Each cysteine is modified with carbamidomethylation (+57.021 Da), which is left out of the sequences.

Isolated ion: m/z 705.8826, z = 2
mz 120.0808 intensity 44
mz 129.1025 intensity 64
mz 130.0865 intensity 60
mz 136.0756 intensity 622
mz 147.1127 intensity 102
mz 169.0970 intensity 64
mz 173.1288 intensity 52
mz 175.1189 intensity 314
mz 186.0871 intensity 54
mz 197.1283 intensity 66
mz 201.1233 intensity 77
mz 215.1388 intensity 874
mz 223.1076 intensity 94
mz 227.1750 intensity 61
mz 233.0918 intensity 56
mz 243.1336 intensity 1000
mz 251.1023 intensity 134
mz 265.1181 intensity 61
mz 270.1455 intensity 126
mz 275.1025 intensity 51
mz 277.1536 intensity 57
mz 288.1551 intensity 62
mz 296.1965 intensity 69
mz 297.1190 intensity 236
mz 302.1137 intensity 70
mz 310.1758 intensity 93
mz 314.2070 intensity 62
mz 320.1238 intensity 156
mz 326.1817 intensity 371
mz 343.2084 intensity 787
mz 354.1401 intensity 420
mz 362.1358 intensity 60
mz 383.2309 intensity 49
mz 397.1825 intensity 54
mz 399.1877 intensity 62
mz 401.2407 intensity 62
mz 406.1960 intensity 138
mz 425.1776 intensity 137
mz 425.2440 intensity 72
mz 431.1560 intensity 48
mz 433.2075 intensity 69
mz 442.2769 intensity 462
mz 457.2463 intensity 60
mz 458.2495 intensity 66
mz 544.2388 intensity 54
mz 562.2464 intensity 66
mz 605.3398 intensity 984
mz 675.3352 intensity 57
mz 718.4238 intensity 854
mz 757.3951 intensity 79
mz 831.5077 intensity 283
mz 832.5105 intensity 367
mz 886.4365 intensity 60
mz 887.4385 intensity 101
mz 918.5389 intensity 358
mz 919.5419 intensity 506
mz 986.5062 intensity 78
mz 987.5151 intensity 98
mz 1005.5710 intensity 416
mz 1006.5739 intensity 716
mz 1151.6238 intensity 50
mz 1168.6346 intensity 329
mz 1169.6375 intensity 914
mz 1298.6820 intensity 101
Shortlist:
* LEYSSLLYVPAR (99%)
Modified residues: none
Elemental formula: C66H103N15O19
Calculated monoisotopic mass: 1409.7555 Da
Cleavages seen: 9 of 11
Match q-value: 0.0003
Interpreted peaks:
mz 120.0808 intensity 44 annotation unknown
mz 129.1025 intensity 64 annotation unknown
mz 130.0865 intensity 60 annotation unknown
mz 136.0756 intensity 622 annotation immonium Y
mz 147.1127 intensity 102 annotation unknown
mz 169.0970 intensity 64 annotation internal PA
mz 173.1288 intensity 52 annotation internal SL-CO
mz 175.1189 intensity 314 annotation y1
mz 186.0871 intensity 54 annotation unknown
mz 197.1283 intensity 66 annotation internal VP
mz 201.1233 intensity 77 annotation internal SL
mz 215.1388 intensity 874 annotation a2
mz 223.1076 intensity 94 annotation internal YS-CO
mz 227.1750 intensity 61 annotation internal LL
mz 233.0918 intensity 56 annotation internal YS-H2O
mz 243.1336 intensity 1000 annotation b2
mz 251.1023 intensity 134 annotation internal YS
mz 265.1181 intensity 61 annotation unknown
mz 270.1455 intensity 126 annotation internal SSL-H2O
mz 275.1025 intensity 51 annotation unknown
mz 277.1536 intensity 57 annotation internal LY
mz 288.1551 intensity 62 annotation internal SSL
mz 296.1965 intensity 69 annotation internal SLL-H2O
mz 297.1190 intensity 236 annotation unknown
mz 302.1137 intensity 70 annotation unknown
mz 310.1758 intensity 93 annotation unknown
mz 314.2070 intensity 62 annotation internal SLL
mz 320.1238 intensity 156 annotation unknown
mz 326.1817 intensity 371 annotation y3-NH3
mz 343.2084 intensity 787 annotation y3
mz 354.1401 intensity 420 annotation unknown
mz 362.1358 intensity 60 annotation unknown
mz 383.2309 intensity 49 annotation unknown
mz 397.1825 intensity 54 annotation unknown
mz 399.1877 intensity 62 annotation unknown
mz 401.2407 intensity 62 annotation internal SSLL
mz 406.1960 intensity 138 annotation b3
mz 425.1776 intensity 137 annotation unknown
mz 425.2440 intensity 72 annotation unknown
mz 431.1560 intensity 48 annotation unknown
mz 433.2075 intensity 69 annotation unknown
mz 442.2769 intensity 462 annotation y4
mz 457.2463 intensity 60 annotation unknown
mz 458.2495 intensity 66 annotation unknown
mz 544.2388 intensity 54 annotation unknown
mz 562.2464 intensity 66 annotation b5-H2O
mz 605.3398 intensity 984 annotation y5
mz 675.3352 intensity 57 annotation b6-H2O
mz 718.4238 intensity 854 annotation y6
mz 757.3951 intensity 79 annotation unknown
mz 831.5077 intensity 283 annotation y7
mz 832.5105 intensity 367 annotation unknown
mz 886.4365 intensity 60 annotation unknown
mz 887.4385 intensity 101 annotation unknown
mz 918.5389 intensity 358 annotation y8
mz 919.5419 intensity 506 annotation unknown
mz 986.5062 intensity 78 annotation unknown
mz 987.5151 intensity 98 annotation unknown
mz 1005.5710 intensity 416 annotation y9
mz 1006.5739 intensity 716 annotation unknown
mz 1151.6238 intensity 50 annotation unknown
mz 1168.6346 intensity 329 annotation y10
mz 1169.6375 intensity 914 annotation unknown
mz 1298.6820 intensity 101 annotation unknown

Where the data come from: Cleaved with trypsin. Instrument and fragmentation method: Q Exactive Plus, HCD.